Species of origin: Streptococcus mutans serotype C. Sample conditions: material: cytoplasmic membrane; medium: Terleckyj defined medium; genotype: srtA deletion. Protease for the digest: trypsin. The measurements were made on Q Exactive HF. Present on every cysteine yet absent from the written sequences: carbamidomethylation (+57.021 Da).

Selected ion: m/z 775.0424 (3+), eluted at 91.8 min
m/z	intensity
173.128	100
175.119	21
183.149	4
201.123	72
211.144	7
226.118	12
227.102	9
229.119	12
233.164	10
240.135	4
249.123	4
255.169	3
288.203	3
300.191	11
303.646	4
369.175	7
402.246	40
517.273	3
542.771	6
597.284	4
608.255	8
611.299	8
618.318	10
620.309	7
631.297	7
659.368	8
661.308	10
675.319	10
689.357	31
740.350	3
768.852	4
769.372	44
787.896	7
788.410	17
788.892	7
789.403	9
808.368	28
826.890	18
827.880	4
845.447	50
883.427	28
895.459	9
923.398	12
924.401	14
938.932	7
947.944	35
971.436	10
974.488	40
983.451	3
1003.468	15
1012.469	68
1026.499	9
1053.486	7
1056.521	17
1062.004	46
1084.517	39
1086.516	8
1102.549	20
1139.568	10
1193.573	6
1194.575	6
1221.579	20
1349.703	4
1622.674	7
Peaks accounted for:
ion	m/z
y1	175.119
y2	288.203
y3	402.246
y4	517.273
y5	618.318
y6	689.357
y8	845.447
y9	974.488
y10	1102.549
y11²⁺	620.309
y14²⁺	826.890
y15²⁺	883.427
y16²⁺	947.944
y17²⁺	1012.469
y18²⁺	1062.004
b2	201.123
b3	300.191
b7	808.368
b8	971.436
b9	1084.517
b10	1221.579
b11²⁺	675.319
y10-H2O²⁺	542.771
y16-H2O²⁺	938.932
y17-H2O²⁺	1003.468
y18-NH3²⁺	1053.486
a2	173.128
a9	1056.521
a10	1193.573
parent-NH3³⁺	769.372
VE internal	229.119
a10 13C	1194.575
Best hit: SLVEELDYLHQEGVATDNLR with a sodium ion in place of a proton (+21.982 Da); the site is not settled
Estimated probability: 0.90
Not ruled out: none
Taxon: Streptococcus mutans